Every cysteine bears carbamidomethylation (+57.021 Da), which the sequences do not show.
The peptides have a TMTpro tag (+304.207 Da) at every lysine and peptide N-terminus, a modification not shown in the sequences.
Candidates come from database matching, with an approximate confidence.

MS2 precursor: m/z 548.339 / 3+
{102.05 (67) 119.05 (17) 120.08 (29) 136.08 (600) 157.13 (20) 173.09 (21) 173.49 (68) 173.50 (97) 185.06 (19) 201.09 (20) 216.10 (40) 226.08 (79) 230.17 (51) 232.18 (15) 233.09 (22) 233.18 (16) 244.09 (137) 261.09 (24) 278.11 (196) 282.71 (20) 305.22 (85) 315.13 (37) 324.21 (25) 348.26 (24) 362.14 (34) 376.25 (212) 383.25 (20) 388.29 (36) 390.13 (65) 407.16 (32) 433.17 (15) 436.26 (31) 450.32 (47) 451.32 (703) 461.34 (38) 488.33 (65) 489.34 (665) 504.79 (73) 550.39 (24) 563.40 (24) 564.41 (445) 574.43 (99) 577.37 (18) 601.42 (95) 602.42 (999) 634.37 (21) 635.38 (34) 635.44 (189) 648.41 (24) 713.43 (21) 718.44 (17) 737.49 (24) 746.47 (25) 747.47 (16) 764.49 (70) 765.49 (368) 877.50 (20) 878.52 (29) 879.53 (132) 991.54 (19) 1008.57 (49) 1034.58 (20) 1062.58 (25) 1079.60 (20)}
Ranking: {"ALIYNEALK": "99%"}
Elemental formula: C64[13C]14H129N13[15N]4O20
Calculated monoisotopic mass: 1641.9951 Da
Bonds covered: 8 of 8
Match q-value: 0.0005
From protein: Protein S100-A6 (S100a6, P14069)
Position in protein: 81-89
Measured neutral mass: 1641.995 Da
Order not fixed by the main ion series: none
Assigned peaks: imm E 102.05, imm Y 136.08, internal EA-CO 173.09, internal EA 201.09, internal NE-CO 216.10, internal NE-H2O 226.08, internal NE 244.09, internal YN 278.11, y2 2+ 282.71, intact tag 305.22, internal NEA 315.13, a1 348.26, b1 376.25, internal YNE 407.16, y1 451.32, a2 461.34, b2 489.34, y2 564.41, a3 574.43, b3 602.42, y3 635.44, a4 737.49, y4-H2O 746.47, y4 764.49, b4 765.49, y5 878.52, b5 879.53, b6-NH3 991.54, b6 1008.57, b7-NH3 1062.58, b7 1079.60

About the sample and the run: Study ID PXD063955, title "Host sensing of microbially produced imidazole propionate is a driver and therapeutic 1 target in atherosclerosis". Sample origin: Mus musculus. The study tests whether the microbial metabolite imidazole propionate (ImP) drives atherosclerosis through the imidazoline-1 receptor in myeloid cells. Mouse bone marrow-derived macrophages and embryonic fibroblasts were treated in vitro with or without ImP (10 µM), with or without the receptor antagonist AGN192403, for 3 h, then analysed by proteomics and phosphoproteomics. Cells lysed in 2% SDS/TCEP buffer with protease and phosphatase inhibitors, boiled, clarified; protein digested and analysed by LC-MS/MS on an Orbitrap Fusion, likely isobaric-labelled multiplexes with peptide fractions. The protein sample was treated with trypsin for digestion. MS2 spectra: HCD, acquired on Orbitrap Fusion.